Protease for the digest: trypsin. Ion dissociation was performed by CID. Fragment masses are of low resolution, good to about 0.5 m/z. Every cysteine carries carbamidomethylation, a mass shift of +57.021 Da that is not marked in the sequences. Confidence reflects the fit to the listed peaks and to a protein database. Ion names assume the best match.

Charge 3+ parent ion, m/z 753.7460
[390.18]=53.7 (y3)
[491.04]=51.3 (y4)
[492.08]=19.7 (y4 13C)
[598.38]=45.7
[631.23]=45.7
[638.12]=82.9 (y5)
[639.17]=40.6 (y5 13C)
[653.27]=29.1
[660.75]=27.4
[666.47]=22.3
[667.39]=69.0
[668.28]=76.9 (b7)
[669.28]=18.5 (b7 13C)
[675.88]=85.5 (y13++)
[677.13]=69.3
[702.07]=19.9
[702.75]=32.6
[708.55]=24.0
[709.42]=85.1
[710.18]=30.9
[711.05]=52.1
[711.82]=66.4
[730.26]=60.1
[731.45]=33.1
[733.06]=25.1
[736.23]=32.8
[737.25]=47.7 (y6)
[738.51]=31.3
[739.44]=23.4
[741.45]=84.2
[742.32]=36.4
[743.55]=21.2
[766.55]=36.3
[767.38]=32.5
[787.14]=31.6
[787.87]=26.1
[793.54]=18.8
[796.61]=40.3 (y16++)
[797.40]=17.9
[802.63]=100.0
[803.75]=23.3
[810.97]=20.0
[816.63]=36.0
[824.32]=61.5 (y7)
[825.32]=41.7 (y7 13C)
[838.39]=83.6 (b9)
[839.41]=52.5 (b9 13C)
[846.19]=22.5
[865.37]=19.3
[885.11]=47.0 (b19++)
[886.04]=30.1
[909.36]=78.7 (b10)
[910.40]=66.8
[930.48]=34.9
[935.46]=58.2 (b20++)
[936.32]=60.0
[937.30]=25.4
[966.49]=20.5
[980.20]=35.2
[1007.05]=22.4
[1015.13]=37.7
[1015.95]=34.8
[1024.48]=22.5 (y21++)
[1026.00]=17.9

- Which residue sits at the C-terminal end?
  That is lysine (K).

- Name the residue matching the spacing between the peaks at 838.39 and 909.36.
  They sit 70.97 apart, and that matches alanine (A) (residue mass 71.04).

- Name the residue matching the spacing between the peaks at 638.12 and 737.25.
  Between the peaks lies a gap of 99.13, matching valine (V), for which the residue mass is 99.07.

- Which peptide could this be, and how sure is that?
  LVVGDIAGLAPGTGTLSVFTNEK
Posterior probability: 99%

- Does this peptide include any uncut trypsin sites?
  Missed sites: 0.

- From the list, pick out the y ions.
  y3, y4, y5, y6, y7, y13, y16 and y21.

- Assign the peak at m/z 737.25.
  At m/z 737.25: y6, corresponding to the last 6 residues (VFTNEK), charge 1+.